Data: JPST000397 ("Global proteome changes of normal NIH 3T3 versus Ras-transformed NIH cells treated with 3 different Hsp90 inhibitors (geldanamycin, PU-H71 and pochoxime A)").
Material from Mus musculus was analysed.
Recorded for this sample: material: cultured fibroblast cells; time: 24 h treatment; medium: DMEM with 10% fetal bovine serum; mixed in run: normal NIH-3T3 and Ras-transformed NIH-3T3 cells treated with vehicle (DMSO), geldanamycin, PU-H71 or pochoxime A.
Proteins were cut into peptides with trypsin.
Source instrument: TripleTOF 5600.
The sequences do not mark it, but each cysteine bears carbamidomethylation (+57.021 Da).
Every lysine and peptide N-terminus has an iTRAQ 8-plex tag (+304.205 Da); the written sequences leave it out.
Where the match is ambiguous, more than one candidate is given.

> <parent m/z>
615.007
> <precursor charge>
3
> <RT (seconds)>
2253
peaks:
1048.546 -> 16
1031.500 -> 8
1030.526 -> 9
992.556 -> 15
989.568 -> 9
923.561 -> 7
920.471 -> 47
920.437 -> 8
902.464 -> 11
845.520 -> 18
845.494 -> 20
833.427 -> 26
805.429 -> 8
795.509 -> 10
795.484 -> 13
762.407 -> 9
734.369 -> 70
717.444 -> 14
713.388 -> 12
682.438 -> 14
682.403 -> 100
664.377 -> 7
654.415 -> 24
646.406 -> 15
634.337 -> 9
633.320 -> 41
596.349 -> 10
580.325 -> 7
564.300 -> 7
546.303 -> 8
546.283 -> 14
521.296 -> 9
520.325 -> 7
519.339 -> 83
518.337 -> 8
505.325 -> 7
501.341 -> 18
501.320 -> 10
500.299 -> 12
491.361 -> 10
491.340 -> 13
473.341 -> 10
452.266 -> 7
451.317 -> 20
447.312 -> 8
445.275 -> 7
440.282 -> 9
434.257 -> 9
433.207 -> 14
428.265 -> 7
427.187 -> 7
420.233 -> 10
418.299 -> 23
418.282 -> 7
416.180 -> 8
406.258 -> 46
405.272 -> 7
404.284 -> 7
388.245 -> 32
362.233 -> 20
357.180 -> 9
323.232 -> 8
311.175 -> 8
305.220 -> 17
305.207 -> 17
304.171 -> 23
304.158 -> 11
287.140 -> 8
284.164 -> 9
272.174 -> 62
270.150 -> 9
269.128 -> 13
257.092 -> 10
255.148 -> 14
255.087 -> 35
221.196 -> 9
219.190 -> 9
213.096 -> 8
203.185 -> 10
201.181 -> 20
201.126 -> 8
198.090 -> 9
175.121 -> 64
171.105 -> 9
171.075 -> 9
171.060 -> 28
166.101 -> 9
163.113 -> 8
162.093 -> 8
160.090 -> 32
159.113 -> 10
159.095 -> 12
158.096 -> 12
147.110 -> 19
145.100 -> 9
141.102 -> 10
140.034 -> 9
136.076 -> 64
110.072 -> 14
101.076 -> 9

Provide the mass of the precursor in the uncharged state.
1841.999 Da [(m/z − 1.00728) × 3].

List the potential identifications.
TLYLQSVTSIEER
ID confidence: confident, 99%

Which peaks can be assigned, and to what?
136.076 Imm-Y
175.121 y1
287.140 y2-NH3
304.158 y2
406.258 b1
416.180 y3-NH3
433.207 y3
491.340 a2
501.341 b2-H2O
519.339 b2
546.283 y4
633.320 y5
654.415 a3
682.403 b3
734.369 y6
795.484 b4
833.427 y7
902.464 y8-H2O
920.471 y8
923.561 b5
992.556 b6-H2O
1030.526 y9-H2O
1031.500 y9-NH3
1048.546 y9

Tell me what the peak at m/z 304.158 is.
mz=304.158; ion=y2; description=the last 2 residues (ER), charge 1+

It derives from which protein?
NEDD8-activating enzyme E1 catalytic subunit (Uba3, Q8C878), residues 412 to 424.

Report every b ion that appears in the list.
b1, b2, b3, b4 and b5.